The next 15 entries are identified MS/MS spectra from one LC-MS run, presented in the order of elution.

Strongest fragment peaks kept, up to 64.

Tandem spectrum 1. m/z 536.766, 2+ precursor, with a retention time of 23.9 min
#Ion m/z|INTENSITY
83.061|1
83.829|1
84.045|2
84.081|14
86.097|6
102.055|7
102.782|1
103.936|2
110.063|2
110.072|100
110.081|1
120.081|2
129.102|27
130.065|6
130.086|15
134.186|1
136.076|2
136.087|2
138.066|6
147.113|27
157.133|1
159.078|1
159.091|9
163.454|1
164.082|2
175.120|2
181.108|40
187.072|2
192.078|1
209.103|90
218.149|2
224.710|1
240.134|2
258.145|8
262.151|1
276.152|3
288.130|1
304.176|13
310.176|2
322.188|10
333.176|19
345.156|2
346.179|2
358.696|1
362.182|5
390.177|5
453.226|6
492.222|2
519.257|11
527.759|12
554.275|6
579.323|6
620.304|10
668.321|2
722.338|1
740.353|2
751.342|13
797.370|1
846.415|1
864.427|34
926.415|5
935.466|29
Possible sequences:
* HALMTWGEK | confident, 99%
PTMs: none | Cleavages seen: 8 of 8 | Neutral mass: 1071.517 Da | Order not fixed by the main ion series: none
Annotated peaks:
147.113 → y1
276.152 → y2
333.176 → y3
519.257 → y4
620.304 → y5
751.342 → y6
864.427 → y7
935.466 → y8
209.103 → b2
322.188 → b3
453.226 → b4
554.275 → b5
740.353 → b6
797.370 → b7
926.415 → b8
129.102 → y1-H2O
130.086 → y1-NH3
258.145 → y2-H2O
846.415 → y7-H2O
304.176 → b3-H2O
722.338 → b6-H2O
181.108 → a2
527.759 → parent-H2O^2
159.078 → int GE-CO
187.072 → int GE
345.156 → int TWG
346.179 → int LMT
84.045 → imm. E-H2O
84.081 → imm. K-NH3
86.097 → imm. L/I
102.055 → imm. E
110.072 → imm. H
159.091 → imm. W

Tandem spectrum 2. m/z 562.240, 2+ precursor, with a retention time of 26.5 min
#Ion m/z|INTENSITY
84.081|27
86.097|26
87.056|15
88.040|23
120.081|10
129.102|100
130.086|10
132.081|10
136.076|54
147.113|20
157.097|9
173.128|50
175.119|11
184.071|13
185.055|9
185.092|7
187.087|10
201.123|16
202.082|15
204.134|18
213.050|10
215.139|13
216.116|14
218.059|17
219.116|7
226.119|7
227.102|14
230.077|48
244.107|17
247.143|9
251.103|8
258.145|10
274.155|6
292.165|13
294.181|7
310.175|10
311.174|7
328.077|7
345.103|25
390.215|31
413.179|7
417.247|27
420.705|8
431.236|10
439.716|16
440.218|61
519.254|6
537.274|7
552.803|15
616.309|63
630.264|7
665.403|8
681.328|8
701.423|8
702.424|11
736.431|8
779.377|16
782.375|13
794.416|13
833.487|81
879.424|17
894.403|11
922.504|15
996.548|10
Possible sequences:
* NDDYPEWGK | confident, 99%
PTMs: none | Cleavages seen: 7 of 8 | Neutral mass: 1122.465 Da | Order not fixed by the main ion series: N1-D2
Annotated peaks:
147.113 → y1
204.134 → y2
390.215 → y3
519.254 → y4
616.309 → y5
779.377 → y6
894.403 → y7
230.077 → b2
345.103 → b3
129.102 → y1-H2O
130.086 → y1-NH3
213.050 → b2-NH3
328.077 → b3-NH3
87.056 → a1
202.082 → a2
413.179 → int PEW
84.081 → imm. K-NH3
88.040 → imm. D
136.076 → imm. Y

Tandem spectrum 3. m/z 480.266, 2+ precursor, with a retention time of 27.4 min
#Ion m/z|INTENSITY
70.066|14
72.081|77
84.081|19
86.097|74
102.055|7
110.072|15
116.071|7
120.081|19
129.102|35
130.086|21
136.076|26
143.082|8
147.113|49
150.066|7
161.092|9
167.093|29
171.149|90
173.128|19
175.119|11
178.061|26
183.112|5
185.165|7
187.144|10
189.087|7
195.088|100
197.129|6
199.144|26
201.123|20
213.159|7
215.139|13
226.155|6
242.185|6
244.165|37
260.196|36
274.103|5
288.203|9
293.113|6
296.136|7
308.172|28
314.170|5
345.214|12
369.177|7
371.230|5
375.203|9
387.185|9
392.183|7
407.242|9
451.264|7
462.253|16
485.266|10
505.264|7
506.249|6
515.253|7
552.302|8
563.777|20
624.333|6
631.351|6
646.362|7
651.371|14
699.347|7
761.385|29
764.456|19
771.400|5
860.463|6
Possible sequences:
* VVDASIMPK | confident, 99%
PTMs: none | Cleavages seen: 5 of 8 | Neutral mass: 958.517 Da | Order not fixed by the main ion series: A4-I6
Annotated peaks:
147.113 → y1
244.165 → y2
375.203 → y3
646.362 → y6
761.385 → y7
199.144 → b2
314.170 → b3
129.102 → y1-H2O
130.086 → y1-NH3
226.155 → y2-H2O
171.149 → a2
274.103 → int DAS
387.185 → int DASI
70.066 → imm. P
72.081 → imm. V
84.081 → imm. K-NH3
86.097 → imm. L/I

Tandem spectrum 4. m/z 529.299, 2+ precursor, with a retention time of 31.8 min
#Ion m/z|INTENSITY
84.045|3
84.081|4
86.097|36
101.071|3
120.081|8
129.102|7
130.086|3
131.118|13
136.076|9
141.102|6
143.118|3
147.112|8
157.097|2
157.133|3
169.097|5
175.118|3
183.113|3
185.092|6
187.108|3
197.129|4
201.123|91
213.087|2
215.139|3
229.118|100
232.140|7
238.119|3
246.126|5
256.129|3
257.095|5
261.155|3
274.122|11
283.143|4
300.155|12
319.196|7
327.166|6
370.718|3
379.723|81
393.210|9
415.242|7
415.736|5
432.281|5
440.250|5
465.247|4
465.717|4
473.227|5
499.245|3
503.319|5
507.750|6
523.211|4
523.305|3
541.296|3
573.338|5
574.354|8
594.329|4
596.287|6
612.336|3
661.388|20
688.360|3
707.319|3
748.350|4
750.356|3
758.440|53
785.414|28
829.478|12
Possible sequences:
* DLAPSAALTAK | confident, 99%
PTMs: none | Cleavages seen: 8 of 10 | Neutral mass: 1056.583 Da | Order not fixed by the main ion series: D1-L2, T9-A10
Annotated peaks:
147.112 → y1
319.196 → y3
432.281 → y4
503.319 → y5
574.354 → y6
661.388 → y7
758.440 → y8
379.723 → y8^2
829.478 → y9
415.242 → y9^2
229.118 → b2
300.155 → b3
129.102 → y1-H2O
130.086 → y1-NH3
370.718 → y8-H2O^2
201.123 → a2
141.102 → int AP-CO
157.097 → int PS-CO
169.097 → int AP
185.092 → int PS
197.129 → int LT-H2O
215.139 → int LT
238.119 → int APS-H2O
256.129 → int APS
327.166 → int APSA
440.250 → int PSAAL
541.296 → int PSAALT
84.081 → imm. K-NH3
86.097 → imm. L/I

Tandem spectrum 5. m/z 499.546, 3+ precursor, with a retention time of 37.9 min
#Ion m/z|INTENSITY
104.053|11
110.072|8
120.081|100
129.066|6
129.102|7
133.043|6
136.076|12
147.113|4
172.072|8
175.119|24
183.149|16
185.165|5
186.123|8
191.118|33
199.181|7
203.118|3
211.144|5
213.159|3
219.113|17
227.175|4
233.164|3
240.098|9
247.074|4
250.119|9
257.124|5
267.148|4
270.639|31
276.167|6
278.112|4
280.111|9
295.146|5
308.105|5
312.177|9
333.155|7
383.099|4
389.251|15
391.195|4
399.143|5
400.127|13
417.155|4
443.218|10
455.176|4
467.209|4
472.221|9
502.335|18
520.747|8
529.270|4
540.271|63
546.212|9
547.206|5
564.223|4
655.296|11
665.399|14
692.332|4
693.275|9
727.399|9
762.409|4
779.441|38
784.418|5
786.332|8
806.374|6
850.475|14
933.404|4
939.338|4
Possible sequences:
* QQC(+57.02)FFMDPMHR | confident, 99%
PTMs: carbamidomethylation on C3 | Cleavages seen: 9 of 10 | Neutral mass: 1495.616 Da | Order not fixed by the main ion series: none
Annotated peaks:
175.119 → y1
312.177 → y2
443.218 → y3
540.271 → y4
270.639 → y4^2
655.296 → y5
786.332 → y6
933.404 → y7
467.209 → y7^2
257.124 → b2
417.155 → b3
564.223 → b4
240.098 → b2-NH3
399.143 → b3-H2O
400.127 → b3-NH3
546.212 → b4-H2O
693.275 → b5-H2O
939.338 → b7-H2O
247.074 → int MD
267.148 → int FF-CO
280.111 → int C(+57.02)F-CO
295.146 → int FF
308.105 → int C(+57.02)F
455.176 → int C(+57.02)FF
104.053 → imm. M
110.072 → imm. H
120.081 → imm. F
133.043 → imm. C(cam)
Probable co-eluting peptide: FANYLLTR/2 at m/z 499.28, with b2 219.113, y2 276.167, b3 333.155, y3 389.251, y4 502.335, y5 665.399, y6 779.441, y7 850.475

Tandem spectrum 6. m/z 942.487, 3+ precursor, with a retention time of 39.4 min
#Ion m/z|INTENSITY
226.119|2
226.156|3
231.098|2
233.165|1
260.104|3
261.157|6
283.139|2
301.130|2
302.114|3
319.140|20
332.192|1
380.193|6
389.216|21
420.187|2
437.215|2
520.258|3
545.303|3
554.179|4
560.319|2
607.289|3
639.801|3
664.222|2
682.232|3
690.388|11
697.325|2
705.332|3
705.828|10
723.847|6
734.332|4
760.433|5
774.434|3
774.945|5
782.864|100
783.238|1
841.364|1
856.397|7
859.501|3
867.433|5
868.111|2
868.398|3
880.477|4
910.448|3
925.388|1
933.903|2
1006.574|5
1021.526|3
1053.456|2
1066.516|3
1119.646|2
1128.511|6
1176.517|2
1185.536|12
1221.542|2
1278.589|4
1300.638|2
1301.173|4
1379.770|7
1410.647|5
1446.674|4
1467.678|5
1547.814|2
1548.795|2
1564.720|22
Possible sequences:
* PKPAKQEGDDPDPAPYLFVSLEQKR | fairly confident, 90%
PTMs: none | Cleavages seen: 9 of 24 | Neutral mass: 2824.439 Da | Order not fixed by the main ion series: P1-K2, P3-D10, P11-D12, P13-A14, P15-Y16, S20-L21, E22-R25
Annotated peaks:
560.319 → y4
760.433 → y6
859.501 → y7
1006.574 → y8
1119.646 → y9
1379.770 → y11
690.388 → y11^2
774.434 → y13^2
880.477 → y15^2
226.156 → b2
1066.516 → b10
1278.589 → b12
639.801 → b12^2
1446.674 → b14
723.847 → b14^2
910.448 → b17^2

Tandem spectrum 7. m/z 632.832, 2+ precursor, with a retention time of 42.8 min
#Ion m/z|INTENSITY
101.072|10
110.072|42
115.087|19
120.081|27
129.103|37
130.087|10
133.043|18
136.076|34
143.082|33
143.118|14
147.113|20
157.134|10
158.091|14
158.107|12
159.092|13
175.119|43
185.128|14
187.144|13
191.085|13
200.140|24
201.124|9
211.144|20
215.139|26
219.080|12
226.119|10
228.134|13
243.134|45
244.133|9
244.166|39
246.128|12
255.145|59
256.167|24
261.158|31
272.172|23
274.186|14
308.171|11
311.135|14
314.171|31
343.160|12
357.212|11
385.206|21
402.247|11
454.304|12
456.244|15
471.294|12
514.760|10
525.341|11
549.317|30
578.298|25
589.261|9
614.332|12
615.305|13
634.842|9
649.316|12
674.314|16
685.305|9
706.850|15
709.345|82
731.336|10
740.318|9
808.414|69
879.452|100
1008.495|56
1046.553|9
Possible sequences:
* AALEAVC(+57.02)FQVR at M+1 | fairly confident, 90%
PTMs: carbamidomethylation on C7 | Cleavages seen: 9 of 10 | Neutral mass: 1263.649 Da (M+1 peak) | Order not fixed by the main ion series: none
Annotated peaks:
175.119 → y1
274.186 → y2
402.247 → y3
549.317 → y4
709.345 → y5
808.414 → y6
879.452 → y7
1008.495 → y8
143.082 → b2
256.167 → b3
385.206 → b4
456.244 → b5
158.091 → y1-NH3
115.087 → a2
357.212 → a4
314.171 → int ALE
101.072 → imm. Q
120.081 → imm. F
133.043 → imm. C(cam)

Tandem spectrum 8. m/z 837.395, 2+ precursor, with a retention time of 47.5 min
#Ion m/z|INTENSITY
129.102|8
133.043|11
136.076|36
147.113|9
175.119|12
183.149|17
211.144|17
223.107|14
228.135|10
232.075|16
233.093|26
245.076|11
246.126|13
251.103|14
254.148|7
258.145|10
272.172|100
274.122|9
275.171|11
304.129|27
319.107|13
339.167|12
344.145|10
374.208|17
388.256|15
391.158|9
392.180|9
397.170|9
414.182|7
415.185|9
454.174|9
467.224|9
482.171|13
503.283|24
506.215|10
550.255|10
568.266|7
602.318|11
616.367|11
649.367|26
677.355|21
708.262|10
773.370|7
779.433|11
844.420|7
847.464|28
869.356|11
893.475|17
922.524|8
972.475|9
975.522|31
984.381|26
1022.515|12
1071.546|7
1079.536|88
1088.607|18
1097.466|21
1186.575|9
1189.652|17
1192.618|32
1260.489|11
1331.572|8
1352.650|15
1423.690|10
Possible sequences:
* YSAC(+57.02)LGENYLDLQK | confident, 99%
PTMs: carbamidomethylation on C4 | Cleavages seen: 12 of 13 | Neutral mass: 1672.775 Da | Order not fixed by the main ion series: Y1-S2
Annotated peaks:
147.113 → y1
275.171 → y2
388.256 → y3
503.283 → y4
616.367 → y5
779.433 → y6
893.475 → y7
1022.515 → y8
1079.536 → y9
1192.618 → y10
1352.650 → y11
1423.690 → y12
251.103 → b2
482.171 → b4
129.102 → y1-H2O
258.145 → y2-NH3
233.093 → b2-H2O
304.129 → b3-H2O
223.107 → a2
454.174 → a4
319.107 → int SAC(+57.02)
392.180 → int YLD
133.043 → imm. C(cam)
136.076 → imm. Y

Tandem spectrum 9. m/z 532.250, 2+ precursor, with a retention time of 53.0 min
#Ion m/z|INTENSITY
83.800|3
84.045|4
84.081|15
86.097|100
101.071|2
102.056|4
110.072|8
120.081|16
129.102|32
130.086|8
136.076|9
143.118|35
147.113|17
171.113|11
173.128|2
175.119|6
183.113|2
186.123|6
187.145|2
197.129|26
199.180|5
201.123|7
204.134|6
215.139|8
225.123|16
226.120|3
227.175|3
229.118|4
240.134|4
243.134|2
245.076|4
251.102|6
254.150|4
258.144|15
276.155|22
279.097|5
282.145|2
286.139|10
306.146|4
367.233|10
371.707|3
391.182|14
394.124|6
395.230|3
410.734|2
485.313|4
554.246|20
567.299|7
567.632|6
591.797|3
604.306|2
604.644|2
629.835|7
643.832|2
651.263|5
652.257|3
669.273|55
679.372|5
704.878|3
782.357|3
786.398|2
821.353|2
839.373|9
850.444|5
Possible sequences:
* (-17.03)-QLGLDYDEK | confident, 99%
PTMs: cyclisation to pyroglutamate on the N-terminus | Cleavages seen: 7 of 8 | Neutral mass: 1062.485 Da | Order not fixed by the main ion series: Q1-L2
Annotated peaks:
147.113 → y1
276.155 → y2
391.182 → y3
554.246 → y4
669.273 → y5
782.357 → y6
839.373 → y7
225.123 → b2
282.145 → b3
395.230 → b4
129.102 → y1-H2O
130.086 → y1-NH3
258.144 → y2-H2O
651.263 → y5-H2O
84.045 → a1
197.129 → a2
254.150 → a3
367.233 → a4
143.118 → int LG-CO
171.113 → int LG
201.123 → int LD-CO
229.118 → int LD
245.076 → int DE
251.102 → int DY-CO
279.097 → int DY
286.139 → int GLD
394.124 → int DYD
84.081 → imm. K-NH3
86.097 → imm. L/I
101.071 → imm. Q
102.056 → imm. E
136.076 → imm. Y

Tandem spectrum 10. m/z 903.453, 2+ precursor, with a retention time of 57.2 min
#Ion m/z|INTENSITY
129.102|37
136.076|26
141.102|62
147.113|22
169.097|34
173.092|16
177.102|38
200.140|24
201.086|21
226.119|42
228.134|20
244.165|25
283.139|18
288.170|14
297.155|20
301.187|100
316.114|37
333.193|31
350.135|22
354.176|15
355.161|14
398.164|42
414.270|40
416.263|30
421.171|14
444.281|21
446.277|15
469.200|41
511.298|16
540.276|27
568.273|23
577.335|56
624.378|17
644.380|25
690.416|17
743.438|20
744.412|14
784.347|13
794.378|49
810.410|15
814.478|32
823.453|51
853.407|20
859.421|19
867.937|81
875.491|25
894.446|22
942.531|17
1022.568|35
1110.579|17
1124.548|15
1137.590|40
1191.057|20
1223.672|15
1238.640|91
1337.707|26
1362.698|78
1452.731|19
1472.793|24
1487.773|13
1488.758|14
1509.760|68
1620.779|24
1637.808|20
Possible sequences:
* APQGDVTDFNAIYIGPK | confident, 99%
PTMs: none | Cleavages seen: 15 of 16 | Neutral mass: 1804.891 Da | Order not fixed by the main ion series: N10-A11
Annotated peaks:
147.113 → y1
244.165 → y2
301.187 → y3
414.270 → y4
577.335 → y5
690.416 → y6
875.491 → y8
1022.568 → y9
1137.590 → y10
1238.640 → y11
1337.707 → y12
1452.731 → y13
1509.760 → y14
1637.808 → y15
867.937 → y16^2
169.097 → b2
297.155 → b3
354.176 → b4
469.200 → b5
568.273 → b6
784.347 → b8
129.102 → y1-H2O
1620.779 → y15-NH3
810.410 → y15-H2O^2
859.421 → y16-NH3^2
141.102 → a2
540.276 → a6
894.446 → parent-H2O^2
226.119 → int PQ
283.139 → int PQG
398.164 → int PQGD
136.076 → imm. Y

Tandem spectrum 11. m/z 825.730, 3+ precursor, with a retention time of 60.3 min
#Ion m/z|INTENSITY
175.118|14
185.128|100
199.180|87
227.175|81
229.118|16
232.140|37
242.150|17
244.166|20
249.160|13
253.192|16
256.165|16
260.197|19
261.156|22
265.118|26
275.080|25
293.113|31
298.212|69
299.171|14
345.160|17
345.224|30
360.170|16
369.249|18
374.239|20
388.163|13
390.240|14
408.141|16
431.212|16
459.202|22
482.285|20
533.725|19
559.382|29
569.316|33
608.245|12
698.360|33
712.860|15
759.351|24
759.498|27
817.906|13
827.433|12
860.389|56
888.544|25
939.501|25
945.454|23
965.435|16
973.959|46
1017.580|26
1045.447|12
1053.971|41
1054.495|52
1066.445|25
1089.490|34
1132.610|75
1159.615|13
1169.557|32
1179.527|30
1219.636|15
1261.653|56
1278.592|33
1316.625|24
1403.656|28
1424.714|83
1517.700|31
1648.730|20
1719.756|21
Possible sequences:
* LALAC(+57.02)GGIAMNSFDDLQESHLGR | confident, 99%
PTMs: carbamidomethylation on C5 | Cleavages seen: 18 of 22 | Neutral mass: 2474.168 Da | Order not fixed by the main ion series: L1-A2, G7-I8, L16-Q17
Annotated peaks:
175.118 → y1
232.140 → y2
345.224 → y3
482.285 → y4
569.316 → y5
698.360 → y6
939.501 → y8
1169.557 → y10
1316.625 → y11
1403.656 → y12
1517.700 → y13
759.351 → y13^2
1648.730 → y14
1719.756 → y15
860.389 → y15^2
945.454 → y17^2
973.959 → y18^2
1053.971 → y19^2
1089.490 → y20^2
185.128 → b2
298.212 → b3
369.249 → b4
827.433 → b9
965.435 → y18-NH3^2
1045.447 → y19-NH3^2
229.118 → int DL
242.150 → int LQ
256.165 → int ALA
275.080 → int C(+57.02)GG
299.171 → int GGIA
345.160 → int LAC(+57.02)
388.163 → int C(+57.02)GGI

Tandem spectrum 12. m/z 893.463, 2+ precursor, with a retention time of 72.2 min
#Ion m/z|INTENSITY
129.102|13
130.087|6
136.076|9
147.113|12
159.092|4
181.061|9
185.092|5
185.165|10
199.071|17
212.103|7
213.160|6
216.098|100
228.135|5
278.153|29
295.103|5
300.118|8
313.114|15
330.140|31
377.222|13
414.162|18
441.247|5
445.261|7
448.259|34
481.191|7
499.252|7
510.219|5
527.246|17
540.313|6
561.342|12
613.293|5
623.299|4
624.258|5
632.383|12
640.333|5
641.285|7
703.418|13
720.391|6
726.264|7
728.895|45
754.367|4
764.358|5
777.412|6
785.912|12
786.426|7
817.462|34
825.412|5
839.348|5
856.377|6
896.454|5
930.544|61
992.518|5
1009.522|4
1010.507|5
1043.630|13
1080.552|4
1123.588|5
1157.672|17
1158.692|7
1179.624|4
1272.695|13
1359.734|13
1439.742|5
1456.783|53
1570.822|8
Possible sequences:
* SQNPSDNIINAAIAVMK | confident, 99%
PTMs: none | Cleavages seen: 15 of 16 | Neutral mass: 1784.911 Da | Order not fixed by the main ion series: S1-Q2
Annotated peaks:
147.113 → y1
278.153 → y2
377.222 → y3
448.259 → y4
561.342 → y5
632.383 → y6
703.418 → y7
817.462 → y8
930.544 → y9
1043.630 → y10
1157.672 → y11
1272.695 → y12
1359.734 → y13
1456.783 → y14
728.895 → y14^2
1570.822 → y15
785.912 → y15^2
216.098 → b2
330.140 → b3
856.377 → b8
129.102 → y1-H2O
130.087 → y1-NH3
199.071 → b2-NH3
313.114 → b3-NH3
726.264 → b7-NH3
839.348 → b8-NH3
185.092 → int PS
212.103 → int NP
228.135 → int NI
300.118 → int PSD
414.162 → int NPSD
527.246 → int PSDNI
640.333 → int PSDNII

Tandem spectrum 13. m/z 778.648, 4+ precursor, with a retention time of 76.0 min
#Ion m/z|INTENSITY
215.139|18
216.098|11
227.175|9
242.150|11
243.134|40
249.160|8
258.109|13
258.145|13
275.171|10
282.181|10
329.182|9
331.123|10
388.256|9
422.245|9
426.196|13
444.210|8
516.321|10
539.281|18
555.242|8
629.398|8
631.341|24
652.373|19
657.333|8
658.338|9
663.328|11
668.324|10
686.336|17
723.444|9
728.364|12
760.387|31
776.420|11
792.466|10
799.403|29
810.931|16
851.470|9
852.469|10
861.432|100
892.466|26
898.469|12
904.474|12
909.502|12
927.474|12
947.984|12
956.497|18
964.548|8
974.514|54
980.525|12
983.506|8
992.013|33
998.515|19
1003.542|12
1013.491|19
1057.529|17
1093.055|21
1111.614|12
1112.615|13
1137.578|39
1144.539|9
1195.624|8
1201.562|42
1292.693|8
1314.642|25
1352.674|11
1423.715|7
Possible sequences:
* SGPTTEILQAMAQYTNIEKNEYVNAVVK | fairly confident, 90%
PTMs: none | Cleavages seen: 11 of 27 | Neutral mass: 3110.563 Da | Order not fixed by the main ion series: S1-T5, E6-I7, L8-Q9, T15-I17, E18-E21, V23-K28
Annotated peaks:
629.398 → y6
792.466 → y7
1292.693 → y11
810.931 → y14^2
892.466 → y15^2
956.497 → y16^2
992.013 → y17^2
1057.529 → y18^2
1093.055 → y19^2
444.210 → b5
686.336 → b7
927.474 → b9
998.515 → b10
904.474 → y8-NH3
947.984 → y16-NH3^2
983.506 → y17-NH3^2
426.196 → b5-H2O
555.242 → b6-H2O
668.324 → b7-H2O
658.338 → a7
329.182 → int TNI

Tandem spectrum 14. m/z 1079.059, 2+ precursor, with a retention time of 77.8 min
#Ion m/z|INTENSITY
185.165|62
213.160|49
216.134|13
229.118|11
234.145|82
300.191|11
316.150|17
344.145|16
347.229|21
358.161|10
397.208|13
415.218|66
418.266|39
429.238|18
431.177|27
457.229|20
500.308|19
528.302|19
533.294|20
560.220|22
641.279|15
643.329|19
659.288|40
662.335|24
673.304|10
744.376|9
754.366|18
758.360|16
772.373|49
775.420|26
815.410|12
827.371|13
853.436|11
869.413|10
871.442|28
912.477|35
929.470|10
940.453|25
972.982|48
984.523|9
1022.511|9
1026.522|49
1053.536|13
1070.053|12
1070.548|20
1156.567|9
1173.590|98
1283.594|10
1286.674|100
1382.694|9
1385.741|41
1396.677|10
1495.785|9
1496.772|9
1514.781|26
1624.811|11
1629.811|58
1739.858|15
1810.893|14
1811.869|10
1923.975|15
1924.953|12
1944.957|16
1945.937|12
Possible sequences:
* LVSDIDEVIFNHLEDAISK | confident, 99%
PTMs: none | Cleavages seen: 17 of 18 | Neutral mass: 2156.103 Da | Order not fixed by the main ion series: S18-K19
Annotated peaks:
234.145 → y2
347.229 → y3
418.266 → y4
533.294 → y5
662.335 → y6
775.420 → y7
912.477 → y8
1026.522 → y9
1173.590 → y10
1286.674 → y11
1385.741 → y12
1514.781 → y13
1629.811 → y14
815.410 → y14^2
929.470 → y16^2
1944.957 → y17
972.982 → y17^2
1022.511 → y18^2
213.160 → b2
300.191 → b3
415.218 → b4
528.302 → b5
643.329 → b6
772.373 → b7
871.442 → b8
984.523 → b9
1382.694 → b12
1495.785 → b13
1624.811 → b14
1739.858 → b15
1810.893 → b16
1923.975 → b17
216.134 → y2-H2O
1156.567 → y10-NH3
1496.772 → y13-H2O
397.208 → b4-H2O
754.366 → b7-H2O
853.436 → b8-H2O
185.165 → a2
500.308 → a5
744.376 → a7
1070.053 → parent-H2O^2
1070.548 → parent-NH3^2
229.118 → int DI
316.150 → int SDI
344.145 → int DID
358.161 → int IDE
431.177 → int SDID
457.229 → int IDEV

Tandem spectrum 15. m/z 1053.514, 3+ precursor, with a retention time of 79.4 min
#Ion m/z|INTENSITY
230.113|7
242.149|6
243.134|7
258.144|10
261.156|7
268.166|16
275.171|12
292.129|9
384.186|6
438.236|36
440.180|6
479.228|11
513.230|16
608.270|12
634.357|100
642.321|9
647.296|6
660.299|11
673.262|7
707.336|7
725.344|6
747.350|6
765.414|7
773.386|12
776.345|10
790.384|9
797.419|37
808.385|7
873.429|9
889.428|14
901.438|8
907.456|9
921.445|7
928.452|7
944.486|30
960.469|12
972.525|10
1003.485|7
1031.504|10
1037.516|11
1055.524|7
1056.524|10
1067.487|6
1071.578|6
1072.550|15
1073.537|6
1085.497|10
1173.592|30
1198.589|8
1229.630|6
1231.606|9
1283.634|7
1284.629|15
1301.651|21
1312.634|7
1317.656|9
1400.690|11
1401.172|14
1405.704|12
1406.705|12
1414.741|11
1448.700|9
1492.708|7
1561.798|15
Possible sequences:
* VSVFYESLC(+57.02)PASQEFIQTQFYPVYQK | fairly confident, 90%
PTMs: carbamidomethylation on C9 | Cleavages seen: 12 of 25 | Neutral mass: 3157.520 Da | Order not fixed by the main ion series: V1-E6, S7-C9, P10-E14, P22-V23, Q25-K26
Annotated peaks:
275.171 → y2
438.236 → y3
634.357 → y5
797.419 → y6
944.486 → y7
1072.550 → y8
1173.592 → y9
1301.651 → y10
1414.741 → y11
1561.798 → y12
1037.516 → y17^2
725.344 → b6
1085.497 → b9
258.144 → y2-NH3
1055.524 → y8-NH3
1283.634 → y10-H2O
1284.629 → y10-NH3
642.321 → y10-H2O^2
901.438 → y14-NH3^2
268.166 → b3-H2O
707.336 → b6-H2O
907.456 → b8-H2O
1067.487 → b9-H2O
230.113 → int QT
242.149 → int IQ
292.129 → int YQ
384.186 → int PASQ
440.180 → int FYE
513.230 → int PASQE
660.299 → int PASQEF

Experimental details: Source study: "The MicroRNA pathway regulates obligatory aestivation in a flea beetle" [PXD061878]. The origin of the sample is Psylliodes chrysocephalus. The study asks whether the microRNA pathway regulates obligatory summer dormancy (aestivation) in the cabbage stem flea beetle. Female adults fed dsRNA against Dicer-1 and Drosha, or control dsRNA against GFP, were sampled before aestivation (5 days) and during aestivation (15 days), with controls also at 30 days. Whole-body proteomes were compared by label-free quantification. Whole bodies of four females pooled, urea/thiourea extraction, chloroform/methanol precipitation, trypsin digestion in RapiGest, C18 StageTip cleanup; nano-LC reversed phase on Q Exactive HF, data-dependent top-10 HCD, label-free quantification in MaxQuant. Sample conditions: material: whole body, adult females (pool of 4). Digestion protease: trypsin. Tandem mass spectra were obtained by HCD.